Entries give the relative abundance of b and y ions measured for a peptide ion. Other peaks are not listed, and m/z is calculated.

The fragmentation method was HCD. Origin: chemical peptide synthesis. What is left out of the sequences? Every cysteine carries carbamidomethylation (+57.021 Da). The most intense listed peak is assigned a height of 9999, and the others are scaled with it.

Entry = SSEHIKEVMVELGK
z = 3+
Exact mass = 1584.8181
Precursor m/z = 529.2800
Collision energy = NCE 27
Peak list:
'147.113','2199' "y1+"
'175.071','2099' "b2+"
'204.134','2600' "y2+"
'273.168','700' "y5++"
'304.114','200' "b3+"
'317.218','3701' "y3+"
'338.689','1500' "y6++"
'341.680','800' "b6++"
'406.201','3200' "b7++"
'441.173','1999' "b4+"
'446.261','4399' "y4+"
'452.744','200' "y8++"
'455.735','6298' "b8++"
'516.792','2300' "y9++"
'521.255','4499' "b9++"
'545.329','9999' "y5+"
'554.257','3200' "b5+"
'570.790','1500' "b10++"
'573.334','1800' "y10++"
'635.311','1600' "b11++"
'641.863','4799' "y11++"
'676.370','9501' "y6+"
'682.352','1400' "b6+"
'691.853','500' "b12++"
'706.384','4299' "y12++"
'720.364','500' "b13++"
'749.900','2800' "y13++"
'775.438','2400' "y7+"
'811.394','1600' "b7+"
'904.481','1500' "y8+"
'910.463','1500' "b8+"
'1032.576','600' "y9+"
'1041.503','600' "b9+"
'1140.572','200' "b10+"
'1145.660','200' "y10+"
'1269.614','200' "b11+"

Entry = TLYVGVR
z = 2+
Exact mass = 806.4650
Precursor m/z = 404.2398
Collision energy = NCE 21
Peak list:
'175.119','100' "y1+"
'215.139','3601' "b2+"
'297.174','600' "y5++"
'331.209','1400' "y3+"
'353.716','200' "y6++"
'378.202','600' "b3+"
'430.277','1999' "y4+"
'593.341','9999' "y5+"
'706.425','200' "y6+"

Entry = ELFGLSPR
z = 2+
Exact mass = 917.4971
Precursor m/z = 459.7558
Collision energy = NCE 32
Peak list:
'175.119','1000' "y1+"
'243.134','1800' "b2+"
'272.172','1300' "y2+"
'338.692','600' "y6++"
'359.204','4899' "y3+"
'472.288','2300' "y4+"
'529.309','9999' "y5+"
'676.378','8300' "y6+"
'789.462','100' "y7+"

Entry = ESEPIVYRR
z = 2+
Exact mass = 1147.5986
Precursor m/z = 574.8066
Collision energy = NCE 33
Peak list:
'175.119','2600' "y1+"
'217.082','800' "b2+"
'297.180','200' "y4++"
'331.220','200' "y2+"
'346.124','300' "b3+"
'402.248','9999' "y6++"
'443.177','100' "b4+"
'466.769','900' "y7++"
'494.283','600' "y3+"
'510.285','3100' "y8++"
'556.261','200' "b5+"
'593.352','900' "y4+"
'706.436','400' "y5+"
'803.489','1899' "y6+"
'932.531','200' "y7+"
'974.494','800' "b8+"

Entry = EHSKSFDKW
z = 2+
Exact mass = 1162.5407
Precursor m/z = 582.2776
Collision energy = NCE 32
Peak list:
'205.097','3798' "y1+"
'267.109','9999' "b2+"
'333.192','3701' "y2+"
'354.141','1600' "b3+"
'448.219','1400' "y3+"
'449.227','400' "y7++"
'480.233','3701' "b8++"
'482.236','800' "b4+"
'517.756','3701' "y8++"
'569.268','500' "b5+"
'595.287','500' "y4+"
'682.320','2400' "y5+"
'716.336','600' "b6+"
'810.414','2400' "y6+"
'831.363','2900' "b7+"
'897.446','6699' "y7+"
'959.458','2400' "b8+"

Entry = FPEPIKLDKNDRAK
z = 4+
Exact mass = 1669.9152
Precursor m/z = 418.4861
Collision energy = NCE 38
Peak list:
'147.113','2099' "y1+"
'187.629','400' "y3++"
'218.150','1000' "y2+"
'245.128','1500' "b2+"
'302.164','1000' "y5++"
'320.514','200' "y8+++"
'366.212','3501' "y6++"
'374.171','900' "b3+"
'374.251','6298' "y3+"
'400.907','100' "y10+++"
'423.725','3300' "y7++"
'433.258','2300' "y11+++"
'480.267','5600' "y8++"
'489.278','3200' "y4+"
'544.315','9999' "y9++"
'584.308','100' "b5+"
'600.857','3000' "y10++"
'603.321','9398' "y5+"
'649.383','5800' "y11++"
'713.904','300' "y12++"
'731.416','7099' "y6+"
'846.443','7099' "y7+"
'959.527','8197' "y8+"
'1087.622','3899' "y9+"
'1200.706','800' "y10+"

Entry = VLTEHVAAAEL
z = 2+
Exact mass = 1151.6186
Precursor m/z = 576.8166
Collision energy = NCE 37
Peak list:
'132.102','9999' "y1+"
'213.160','1999' "b2+"
'261.145','632' "y2+"
'314.207','316' "b3+"
'332.182','316' "y3+"
'340.192','316' "b6++"
'375.711','421' "b7++"
'411.229','211' "b8++"
'443.250','316' "b4+"
'580.309','8422' "b5+"
'679.377','7260' "b6+"
'710.383','211' "y7+"
'750.414','6103' "b7+"
'821.452','8315' "b8+"
'892.489','5263' "b9+"
'940.473','526' "y9+"
'1021.531','1789' "b10+"